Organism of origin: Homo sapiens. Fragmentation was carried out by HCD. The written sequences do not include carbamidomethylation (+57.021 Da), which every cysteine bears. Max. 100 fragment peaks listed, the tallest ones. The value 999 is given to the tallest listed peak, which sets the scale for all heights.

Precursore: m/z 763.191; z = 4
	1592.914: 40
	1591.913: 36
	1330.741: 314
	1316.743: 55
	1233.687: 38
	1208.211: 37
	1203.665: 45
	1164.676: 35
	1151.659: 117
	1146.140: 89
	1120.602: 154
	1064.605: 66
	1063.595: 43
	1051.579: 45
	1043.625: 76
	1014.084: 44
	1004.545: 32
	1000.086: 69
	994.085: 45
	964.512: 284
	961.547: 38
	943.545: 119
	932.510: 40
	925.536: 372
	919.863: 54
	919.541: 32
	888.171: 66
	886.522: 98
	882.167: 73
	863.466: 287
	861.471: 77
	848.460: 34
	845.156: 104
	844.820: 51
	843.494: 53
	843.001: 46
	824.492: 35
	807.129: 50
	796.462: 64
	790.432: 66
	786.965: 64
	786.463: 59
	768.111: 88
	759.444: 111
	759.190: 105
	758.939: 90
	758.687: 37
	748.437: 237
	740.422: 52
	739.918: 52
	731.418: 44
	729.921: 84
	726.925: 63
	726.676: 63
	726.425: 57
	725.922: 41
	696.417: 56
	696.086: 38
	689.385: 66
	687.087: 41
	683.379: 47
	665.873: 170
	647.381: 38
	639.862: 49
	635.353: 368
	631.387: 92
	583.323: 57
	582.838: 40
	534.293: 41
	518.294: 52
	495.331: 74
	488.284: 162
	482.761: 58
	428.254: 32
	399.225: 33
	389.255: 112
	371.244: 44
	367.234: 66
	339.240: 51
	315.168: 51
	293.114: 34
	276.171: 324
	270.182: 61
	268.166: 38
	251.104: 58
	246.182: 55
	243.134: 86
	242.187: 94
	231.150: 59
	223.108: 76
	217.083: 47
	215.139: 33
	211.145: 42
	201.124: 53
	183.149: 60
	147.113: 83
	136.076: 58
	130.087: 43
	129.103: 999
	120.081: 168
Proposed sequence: FKLEIKYELNSLLKPLGVTDLFNQVK (0.99)
Mods: none
Order not fixed by the main ion series: N23-Q24
Fragment ions: immonium F = 120.08; y1-H2O = 129.10; y1-NH3 = 130.09; immonium Y = 136.08; y1 = 147.11; int(PL-CO) = 183.15; int(SL) = 201.12; int(PL) = 211.15; int(LE-CO) = 215.14; int(TD) = 217.08; int(KL) = 242.19; int(LE) = 243.13; y2 = 246.18; int(PLG) = 268.17; int(LGV) = 270.18; b2 = 276.17; int(YE) = 293.11; int(LNS) = 315.17; int(LKP) = 339.24; int(PLGV) = 367.23; b3-H2O = 371.24; b3 = 389.26; int(LNSL) = 428.25; y8++ = 482.76; y4 = 488.28; b4 = 518.29; int(EIKY) = 534.29; b9++ = 582.84; b5 = 631.39; y5 = 635.35; b10++ = 639.86; y12++ = 665.87; b11++ = 683.38; b18+++ = 696.09; b18+++ isotope = 696.42; y25++++ = 726.43; y25++++ isotope = 726.68; y25++++ 2nd isotope = 726.93; y13++ = 729.92; y6-NH3 = 731.42; b12++ = 739.92; b12++ isotope = 740.42; y6 = 748.44; p-H2O++++ = 758.69; p-NH3++++ = 758.94; p-NH3++++ isotope = 759.19; p-NH3++++ 2nd isotope = 759.44; b20+++ = 768.11; y14++ = 786.46; y14++ isotope = 786.97; b13++ = 796.46; y21+++ = 807.13; y15++ = 843.00; y22+++ = 844.82; y22+++ isotope = 845.16; y7 = 863.47; y16++ = 886.52; y24+++ = 925.54; y17++ = 943.55; y8 = 964.51; b17++ = 994.09; y18++ = 1000.09; b18++ = 1043.63; b8 = 1051.58; y19++ = 1064.61; y10 = 1120.60; y20++ = 1146.14; b20++ = 1151.66; b9 = 1164.68; b21++ = 1208.21; y11 = 1233.69; y12 = 1330.74; b13 = 1591.91; b13 isotope = 1592.91